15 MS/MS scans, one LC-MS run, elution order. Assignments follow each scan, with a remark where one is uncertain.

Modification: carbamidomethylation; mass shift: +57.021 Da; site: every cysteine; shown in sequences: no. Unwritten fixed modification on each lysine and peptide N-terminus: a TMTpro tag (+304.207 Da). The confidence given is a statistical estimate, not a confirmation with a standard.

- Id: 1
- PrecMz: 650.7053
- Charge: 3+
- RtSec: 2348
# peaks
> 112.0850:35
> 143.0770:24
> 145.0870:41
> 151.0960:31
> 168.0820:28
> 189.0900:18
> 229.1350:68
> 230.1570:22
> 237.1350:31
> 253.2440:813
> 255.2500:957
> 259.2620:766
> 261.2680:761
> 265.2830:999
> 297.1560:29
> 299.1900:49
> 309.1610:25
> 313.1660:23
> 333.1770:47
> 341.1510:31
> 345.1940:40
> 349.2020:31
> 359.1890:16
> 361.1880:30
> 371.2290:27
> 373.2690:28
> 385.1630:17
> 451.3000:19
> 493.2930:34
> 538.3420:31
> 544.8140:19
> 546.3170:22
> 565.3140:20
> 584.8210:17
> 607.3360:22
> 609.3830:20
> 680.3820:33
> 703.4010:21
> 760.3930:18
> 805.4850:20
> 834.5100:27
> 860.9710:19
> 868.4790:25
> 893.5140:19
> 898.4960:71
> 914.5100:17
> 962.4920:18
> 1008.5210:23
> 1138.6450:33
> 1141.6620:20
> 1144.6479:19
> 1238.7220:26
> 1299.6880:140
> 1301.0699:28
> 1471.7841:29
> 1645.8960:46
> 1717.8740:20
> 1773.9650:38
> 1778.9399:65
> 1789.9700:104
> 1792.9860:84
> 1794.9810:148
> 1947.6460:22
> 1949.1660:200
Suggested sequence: STARPNGQPQASK
Estimated probability: 0.90
Other contenders: -
Peak annotations: imm R-NH3 at 112.09, b2 at 493.29, y2 at 538.34, y5 at 834.51, b9++ at 607.34, b3-H2O at 546.32, b4-NH3 at 703.40, y3 at 609.38, b6-NH3 at 914.51

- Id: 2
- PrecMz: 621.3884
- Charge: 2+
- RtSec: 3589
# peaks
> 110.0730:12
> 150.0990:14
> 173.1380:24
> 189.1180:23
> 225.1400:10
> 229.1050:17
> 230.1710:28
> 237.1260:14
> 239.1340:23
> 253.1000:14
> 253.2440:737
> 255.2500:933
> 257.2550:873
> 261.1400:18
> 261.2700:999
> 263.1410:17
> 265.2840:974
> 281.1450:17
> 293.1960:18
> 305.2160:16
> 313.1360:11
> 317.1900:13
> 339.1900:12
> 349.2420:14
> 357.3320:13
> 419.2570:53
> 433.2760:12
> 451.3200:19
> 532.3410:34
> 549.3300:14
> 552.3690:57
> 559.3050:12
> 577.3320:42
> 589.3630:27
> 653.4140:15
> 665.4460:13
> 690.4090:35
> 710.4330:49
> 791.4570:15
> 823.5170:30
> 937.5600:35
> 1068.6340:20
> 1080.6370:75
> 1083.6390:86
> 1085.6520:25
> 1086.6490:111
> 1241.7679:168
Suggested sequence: GAVGTTK
Estimated probability: 0.90
Other contenders: -
Peak annotations: precursor at 1241.77, y2 at 552.37, y4 at 710.43, b5 at 690.41, b3 at 532.34, b4 at 589.36, y1 at 451.32, cleaved tag at 305.22, y3 at 653.41, b6 at 791.46, b2 at 433.28

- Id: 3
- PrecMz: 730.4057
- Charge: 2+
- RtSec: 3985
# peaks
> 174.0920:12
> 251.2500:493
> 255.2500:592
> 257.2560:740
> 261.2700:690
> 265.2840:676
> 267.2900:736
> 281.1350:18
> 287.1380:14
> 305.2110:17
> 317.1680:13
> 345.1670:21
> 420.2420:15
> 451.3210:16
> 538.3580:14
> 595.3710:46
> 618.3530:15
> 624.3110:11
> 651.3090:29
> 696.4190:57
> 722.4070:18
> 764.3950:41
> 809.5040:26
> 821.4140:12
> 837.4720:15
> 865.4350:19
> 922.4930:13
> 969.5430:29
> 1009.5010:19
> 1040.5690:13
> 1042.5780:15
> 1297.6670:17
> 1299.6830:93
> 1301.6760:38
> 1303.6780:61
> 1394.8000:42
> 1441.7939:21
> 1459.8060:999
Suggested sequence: DACLTGSK
Estimated probability: 0.90
Other contenders: -
Peak annotations: precursor at 1459.81, y4 at 696.42, y3 at 595.37, b4 at 764.40, b3 at 651.31, y6 at 969.54, y5 at 809.50, b5 at 865.44, b7 at 1009.50, y1 at 451.32, b1 at 420.24, y2 at 538.36, y7 at 1040.57

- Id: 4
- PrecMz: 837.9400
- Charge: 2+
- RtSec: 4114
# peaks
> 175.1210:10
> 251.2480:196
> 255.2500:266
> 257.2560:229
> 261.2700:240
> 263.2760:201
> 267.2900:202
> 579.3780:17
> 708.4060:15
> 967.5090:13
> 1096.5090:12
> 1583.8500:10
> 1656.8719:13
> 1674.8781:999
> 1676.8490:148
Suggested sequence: GVCSCVEAGK
Estimated probability: 0.60
Other contenders: -
Peak annotations: precursor at 1674.88, y3 at 579.38, y6 at 967.51, b7 at 1096.51

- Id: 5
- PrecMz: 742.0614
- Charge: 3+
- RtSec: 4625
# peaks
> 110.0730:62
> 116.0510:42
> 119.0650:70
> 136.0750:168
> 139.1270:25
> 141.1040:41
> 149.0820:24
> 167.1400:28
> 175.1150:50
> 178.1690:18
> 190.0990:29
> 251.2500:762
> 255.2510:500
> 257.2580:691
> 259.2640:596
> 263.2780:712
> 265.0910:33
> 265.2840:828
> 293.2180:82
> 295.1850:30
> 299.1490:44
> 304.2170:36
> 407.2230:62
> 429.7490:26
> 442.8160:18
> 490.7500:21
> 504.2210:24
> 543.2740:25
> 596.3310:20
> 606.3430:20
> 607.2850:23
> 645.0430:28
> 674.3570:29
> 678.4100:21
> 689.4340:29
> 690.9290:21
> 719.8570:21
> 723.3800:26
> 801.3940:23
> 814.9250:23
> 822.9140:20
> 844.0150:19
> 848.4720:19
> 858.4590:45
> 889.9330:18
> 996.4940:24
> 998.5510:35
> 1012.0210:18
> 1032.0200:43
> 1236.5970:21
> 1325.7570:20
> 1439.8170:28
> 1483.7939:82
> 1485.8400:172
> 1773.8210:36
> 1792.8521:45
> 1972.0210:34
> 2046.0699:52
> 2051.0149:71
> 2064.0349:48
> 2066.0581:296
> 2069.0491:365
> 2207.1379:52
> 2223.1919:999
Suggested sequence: QYYVLCNNREEK
Estimated probability: 0.90
Other contenders: -
Peak annotations: imm Y at 136.08, b4 at 858.46, b11 at 1773.82, y10++ at 814.93, y7-NH3 at 1236.60, b2 at 596.33, b10++ at 822.91, y4-NH3 at 848.47

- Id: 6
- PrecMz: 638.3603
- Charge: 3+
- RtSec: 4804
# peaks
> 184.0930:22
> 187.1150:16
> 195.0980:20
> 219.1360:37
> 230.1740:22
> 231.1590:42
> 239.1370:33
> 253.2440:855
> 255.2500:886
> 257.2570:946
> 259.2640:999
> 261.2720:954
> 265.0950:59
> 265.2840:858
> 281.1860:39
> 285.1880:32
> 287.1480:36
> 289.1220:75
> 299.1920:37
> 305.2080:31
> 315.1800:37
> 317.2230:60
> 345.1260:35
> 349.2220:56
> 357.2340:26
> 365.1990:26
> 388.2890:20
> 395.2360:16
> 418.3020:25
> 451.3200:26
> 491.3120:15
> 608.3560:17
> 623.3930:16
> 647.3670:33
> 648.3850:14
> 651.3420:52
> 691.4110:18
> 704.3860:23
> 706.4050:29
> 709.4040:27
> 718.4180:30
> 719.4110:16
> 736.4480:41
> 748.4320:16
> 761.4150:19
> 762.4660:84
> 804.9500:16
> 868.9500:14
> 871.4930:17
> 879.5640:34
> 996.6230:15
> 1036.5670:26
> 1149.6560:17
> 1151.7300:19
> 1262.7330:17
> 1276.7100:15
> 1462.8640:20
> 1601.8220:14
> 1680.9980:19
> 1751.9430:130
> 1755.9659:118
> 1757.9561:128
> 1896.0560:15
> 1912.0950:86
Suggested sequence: SVCLIGDKEQR
Estimated probability: 0.90
Other contenders: -
Peak annotations: b3 at 651.34, y6 at 1036.57, y10++ at 761.42, y7 at 1149.66, y8 at 1262.73, b2 at 491.31

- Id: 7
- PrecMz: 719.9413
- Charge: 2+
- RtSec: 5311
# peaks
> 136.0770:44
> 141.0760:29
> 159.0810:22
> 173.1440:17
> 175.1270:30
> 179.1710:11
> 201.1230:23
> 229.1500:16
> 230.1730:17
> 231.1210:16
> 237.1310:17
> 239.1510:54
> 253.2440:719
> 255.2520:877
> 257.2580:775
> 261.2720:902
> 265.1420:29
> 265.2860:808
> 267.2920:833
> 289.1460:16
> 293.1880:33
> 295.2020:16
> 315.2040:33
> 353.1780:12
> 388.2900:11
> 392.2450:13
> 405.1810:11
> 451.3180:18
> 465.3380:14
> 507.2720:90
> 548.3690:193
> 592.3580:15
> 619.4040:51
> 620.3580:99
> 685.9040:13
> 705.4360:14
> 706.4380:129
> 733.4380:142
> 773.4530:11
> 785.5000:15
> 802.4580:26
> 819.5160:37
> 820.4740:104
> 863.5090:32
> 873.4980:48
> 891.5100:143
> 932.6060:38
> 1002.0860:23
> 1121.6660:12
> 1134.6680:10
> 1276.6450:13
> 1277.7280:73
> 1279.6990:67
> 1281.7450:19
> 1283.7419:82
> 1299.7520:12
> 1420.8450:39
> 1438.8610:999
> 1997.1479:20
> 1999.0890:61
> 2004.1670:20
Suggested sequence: SDLISAPK
Estimated probability: 0.90
Other contenders: -
Peak annotations: precursor at 1438.86, y2 at 548.37, b6 at 891.51, b4 at 733.44, y4 at 706.44, b5 at 820.47, b3 at 620.36, b2 at 507.27, y3 at 619.40, b6-H2O at 873.50, y6 at 932.61, y5 at 819.52, a6 at 863.51, b5-H2O at 802.46, y1 at 451.32, a3 at 592.36, b1 at 392.25

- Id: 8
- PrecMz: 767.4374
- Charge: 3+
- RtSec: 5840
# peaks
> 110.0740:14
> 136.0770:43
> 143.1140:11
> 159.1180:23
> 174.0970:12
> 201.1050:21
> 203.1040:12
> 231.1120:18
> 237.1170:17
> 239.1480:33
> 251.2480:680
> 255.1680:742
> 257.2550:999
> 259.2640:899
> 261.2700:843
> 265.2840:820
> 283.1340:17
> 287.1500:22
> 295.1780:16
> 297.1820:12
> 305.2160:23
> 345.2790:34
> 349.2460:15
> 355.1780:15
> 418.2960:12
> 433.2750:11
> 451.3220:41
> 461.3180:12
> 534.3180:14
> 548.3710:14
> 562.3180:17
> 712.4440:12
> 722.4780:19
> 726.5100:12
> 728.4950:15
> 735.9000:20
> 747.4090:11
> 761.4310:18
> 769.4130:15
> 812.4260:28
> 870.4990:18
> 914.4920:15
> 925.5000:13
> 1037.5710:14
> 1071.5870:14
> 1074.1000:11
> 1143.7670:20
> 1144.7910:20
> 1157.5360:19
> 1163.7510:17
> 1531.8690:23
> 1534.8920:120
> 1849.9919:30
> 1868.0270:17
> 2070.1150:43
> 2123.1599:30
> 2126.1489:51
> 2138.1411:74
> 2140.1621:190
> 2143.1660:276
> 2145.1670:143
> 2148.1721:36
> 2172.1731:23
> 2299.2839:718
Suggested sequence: QESYTEDFIKK
Estimated probability: 0.90
Other contenders: -
Peak annotations: imm Y at 136.08, y1 at 451.32, b10 at 1849.99, cleaved tag at 305.22, b7 at 1157.54, precursor-H2O+++ at 761.43, y10 at 1868.03, b2 at 562.32, a2 at 534.32, b10++ at 925.50, b1 at 433.28

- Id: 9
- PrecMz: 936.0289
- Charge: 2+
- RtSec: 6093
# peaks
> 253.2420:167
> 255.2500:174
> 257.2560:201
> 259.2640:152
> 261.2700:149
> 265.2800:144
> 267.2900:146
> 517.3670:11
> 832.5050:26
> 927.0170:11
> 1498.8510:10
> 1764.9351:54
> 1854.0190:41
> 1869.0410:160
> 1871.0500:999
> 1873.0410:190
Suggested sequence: VITVDGNICSGK
Estimated probability: 0.60
Other contenders: -
Peak annotations: precursor at 1871.05, b5 at 832.51, b2 at 517.37, precursor-H2O++ at 927.02

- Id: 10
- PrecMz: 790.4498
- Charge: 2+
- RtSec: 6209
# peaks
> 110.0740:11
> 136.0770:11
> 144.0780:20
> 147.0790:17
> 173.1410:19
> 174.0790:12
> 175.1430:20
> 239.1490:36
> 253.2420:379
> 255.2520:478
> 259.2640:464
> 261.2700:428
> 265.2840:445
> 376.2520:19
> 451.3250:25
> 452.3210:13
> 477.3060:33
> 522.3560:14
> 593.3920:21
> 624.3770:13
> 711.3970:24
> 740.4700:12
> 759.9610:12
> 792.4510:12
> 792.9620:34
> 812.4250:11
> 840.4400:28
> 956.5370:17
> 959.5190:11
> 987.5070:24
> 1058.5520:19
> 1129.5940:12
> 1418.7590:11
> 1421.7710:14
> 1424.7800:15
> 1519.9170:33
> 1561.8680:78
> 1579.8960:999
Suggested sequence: ATFSEFAAK
Estimated probability: 0.90
Other contenders: -
Peak annotations: precursor at 1579.90, b2 at 477.31, b5 at 840.44, y1 at 451.33, b6 at 987.51, b4 at 711.40, y3 at 593.39, b1 at 376.25, b7 at 1058.55, y6 at 956.54, y2 at 522.36, b3 at 624.38, b8 at 1129.59, y4 at 740.47, a6 at 959.52

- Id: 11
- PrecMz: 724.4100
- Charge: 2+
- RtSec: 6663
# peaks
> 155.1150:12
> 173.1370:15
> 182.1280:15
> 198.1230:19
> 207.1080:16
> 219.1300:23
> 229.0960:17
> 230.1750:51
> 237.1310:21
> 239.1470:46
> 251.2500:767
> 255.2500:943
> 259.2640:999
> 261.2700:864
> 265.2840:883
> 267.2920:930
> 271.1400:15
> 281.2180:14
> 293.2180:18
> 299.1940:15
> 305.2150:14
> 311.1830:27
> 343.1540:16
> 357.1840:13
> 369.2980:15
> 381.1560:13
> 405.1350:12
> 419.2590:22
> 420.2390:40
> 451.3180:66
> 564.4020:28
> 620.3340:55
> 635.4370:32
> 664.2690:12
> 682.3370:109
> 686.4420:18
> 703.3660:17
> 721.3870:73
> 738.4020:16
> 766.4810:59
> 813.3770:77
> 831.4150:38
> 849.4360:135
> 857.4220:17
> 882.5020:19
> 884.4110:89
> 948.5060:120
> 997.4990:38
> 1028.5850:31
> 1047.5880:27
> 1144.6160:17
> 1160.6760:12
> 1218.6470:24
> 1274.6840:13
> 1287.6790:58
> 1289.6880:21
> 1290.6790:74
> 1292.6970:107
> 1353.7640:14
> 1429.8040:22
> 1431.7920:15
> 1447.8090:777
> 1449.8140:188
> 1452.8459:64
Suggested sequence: DFDMALK
Estimated probability: 0.90
Other contenders: -
Peak annotations: precursor at 1447.81, b3 at 682.34, b5 at 884.41, b4 at 813.38, y1 at 451.32, y4 at 766.48, b1 at 420.24, b6 at 997.50, y3 at 635.44, y6 at 1028.59, y2 at 564.40, cleaved tag at 305.22

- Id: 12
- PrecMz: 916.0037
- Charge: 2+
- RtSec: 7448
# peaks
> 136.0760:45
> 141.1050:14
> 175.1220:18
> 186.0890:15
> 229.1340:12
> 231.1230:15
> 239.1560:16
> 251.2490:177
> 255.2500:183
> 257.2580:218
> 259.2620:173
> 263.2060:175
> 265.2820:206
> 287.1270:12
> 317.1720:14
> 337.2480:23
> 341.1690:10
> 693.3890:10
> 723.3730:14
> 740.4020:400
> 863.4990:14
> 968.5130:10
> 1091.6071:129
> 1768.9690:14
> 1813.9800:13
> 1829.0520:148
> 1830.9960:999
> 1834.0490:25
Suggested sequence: TTWGILDPPVGNTR
Estimated probability: 0.90
Other contenders: -
Peak annotations: precursor at 1831.00, y7 at 740.40, b7 at 1091.61, y1 at 175.12, y7-NH3 at 723.37, b5 at 863.50, b3 at 693.39, y9 at 968.51

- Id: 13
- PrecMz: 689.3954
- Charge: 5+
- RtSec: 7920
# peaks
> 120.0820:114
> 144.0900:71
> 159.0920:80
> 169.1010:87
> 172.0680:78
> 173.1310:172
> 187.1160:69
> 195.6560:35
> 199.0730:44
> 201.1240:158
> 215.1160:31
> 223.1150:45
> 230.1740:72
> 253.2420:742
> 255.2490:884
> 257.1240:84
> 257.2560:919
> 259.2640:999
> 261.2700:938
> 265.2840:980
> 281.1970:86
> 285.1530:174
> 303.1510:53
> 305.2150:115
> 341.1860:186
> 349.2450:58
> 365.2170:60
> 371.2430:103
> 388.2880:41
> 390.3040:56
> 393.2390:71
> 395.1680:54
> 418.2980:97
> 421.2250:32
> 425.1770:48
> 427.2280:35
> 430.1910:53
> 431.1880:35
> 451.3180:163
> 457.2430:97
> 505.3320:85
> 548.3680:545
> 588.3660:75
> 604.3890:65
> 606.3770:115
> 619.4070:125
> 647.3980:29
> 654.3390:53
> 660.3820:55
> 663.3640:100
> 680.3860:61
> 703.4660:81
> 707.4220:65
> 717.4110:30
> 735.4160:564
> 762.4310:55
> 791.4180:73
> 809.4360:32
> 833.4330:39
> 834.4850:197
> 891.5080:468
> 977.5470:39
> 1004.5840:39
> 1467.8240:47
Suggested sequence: ISTEVGITNVDLSTVDKDQSIAPK
Estimated probability: 0.90
Other contenders: -
Peak annotations: b4 at 735.42, y2 at 548.37, b6 at 891.51, b5 at 834.49, y1 at 451.32, y3 at 619.41, cleaved tag at 305.22, b3 at 606.38, DKD internal at 663.36, b1 at 418.30, b2 at 505.33, b3-H2O at 588.37, DKDQ internal at 791.42, a4 at 707.42, a1 at 390.30, VDKD internal at 762.43, TNVD internal at 430.19, b7 at 1004.58, b4-H2O at 717.41, VDK internal at 647.40

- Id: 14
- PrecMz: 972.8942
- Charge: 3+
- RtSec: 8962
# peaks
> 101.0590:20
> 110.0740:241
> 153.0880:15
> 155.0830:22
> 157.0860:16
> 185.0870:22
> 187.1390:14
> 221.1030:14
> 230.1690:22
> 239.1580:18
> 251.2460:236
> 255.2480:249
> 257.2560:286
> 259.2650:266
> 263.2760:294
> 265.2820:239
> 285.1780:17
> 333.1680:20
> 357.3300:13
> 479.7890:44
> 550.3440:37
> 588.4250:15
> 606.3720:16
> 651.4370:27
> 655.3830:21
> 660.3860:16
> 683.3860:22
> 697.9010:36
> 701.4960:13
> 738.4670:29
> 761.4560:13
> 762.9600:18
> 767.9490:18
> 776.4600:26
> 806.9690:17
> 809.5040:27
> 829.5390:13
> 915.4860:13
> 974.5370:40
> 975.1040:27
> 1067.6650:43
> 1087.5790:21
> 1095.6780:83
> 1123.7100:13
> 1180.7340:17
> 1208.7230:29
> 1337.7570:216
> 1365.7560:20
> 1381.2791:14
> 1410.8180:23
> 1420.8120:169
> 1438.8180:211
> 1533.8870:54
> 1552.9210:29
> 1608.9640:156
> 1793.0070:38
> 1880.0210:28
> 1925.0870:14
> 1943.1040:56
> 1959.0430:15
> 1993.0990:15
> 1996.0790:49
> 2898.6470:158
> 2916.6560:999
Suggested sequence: LAVLQEHLETLGPSSDLASTVK
Estimated probability: 0.99
Other contenders: -
Peak annotations: precursor at 2916.66, imm H at 110.07, b9 at 1337.76, b10 at 1438.82, b10-H2O at 1420.81, b11-H2O at 1533.89, b14 at 1793.01, b8 at 1208.72, y4 at 738.47, b15 at 1880.02, y5 at 809.50, y3 at 651.44, b11++ at 776.46, a10 at 1410.82, y11++ at 683.39, y11 at 1365.76, b11-NH3++ at 767.95, a8 at 1180.73, b9-H2O++ at 660.39, y16 at 1959.04, b4 at 701.50, b5 at 829.54

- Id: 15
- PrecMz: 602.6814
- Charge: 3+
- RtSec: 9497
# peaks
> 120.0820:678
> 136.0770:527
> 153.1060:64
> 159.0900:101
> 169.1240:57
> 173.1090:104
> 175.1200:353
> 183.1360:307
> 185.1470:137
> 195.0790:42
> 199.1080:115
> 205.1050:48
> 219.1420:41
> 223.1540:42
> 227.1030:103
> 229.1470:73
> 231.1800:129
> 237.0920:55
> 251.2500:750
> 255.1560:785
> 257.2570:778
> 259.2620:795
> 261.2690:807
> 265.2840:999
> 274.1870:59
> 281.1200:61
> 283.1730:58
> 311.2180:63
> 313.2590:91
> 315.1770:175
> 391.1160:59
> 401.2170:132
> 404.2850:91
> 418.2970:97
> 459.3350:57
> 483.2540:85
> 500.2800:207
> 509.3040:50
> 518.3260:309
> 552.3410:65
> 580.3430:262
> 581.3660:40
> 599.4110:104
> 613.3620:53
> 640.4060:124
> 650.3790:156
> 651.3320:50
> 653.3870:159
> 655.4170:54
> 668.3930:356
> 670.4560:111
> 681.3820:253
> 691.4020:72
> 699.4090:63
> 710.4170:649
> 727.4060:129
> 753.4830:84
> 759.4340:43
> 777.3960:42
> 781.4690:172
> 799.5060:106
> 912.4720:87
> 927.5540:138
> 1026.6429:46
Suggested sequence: LYSLLSDPIPEVR
Estimated probability: 0.99
Other contenders: -
Peak annotations: y6 at 710.42, imm Y at 136.08, b3 at 668.39, y1 at 175.12, y4 at 500.28, b4 at 781.47, b3-H2O at 650.38, a3 at 640.41, b1 at 418.30, y8 at 912.47, y4-NH3 at 483.25, a4 at 753.48, y2 at 274.19, y5 at 613.36, b2 at 581.37

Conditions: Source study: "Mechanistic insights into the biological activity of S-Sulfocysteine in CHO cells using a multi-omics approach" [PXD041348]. The biological material was derived from Cricetulus griseus. Experimental condition: run type: fraction series; strain: CHO-K1 GS; material: cells; extract: tryptic peptides, high pH reversed-phase fraction; fraction: fraction 3. Digest: trypsin. Tandem mass spectra were obtained on timsTOF Pro.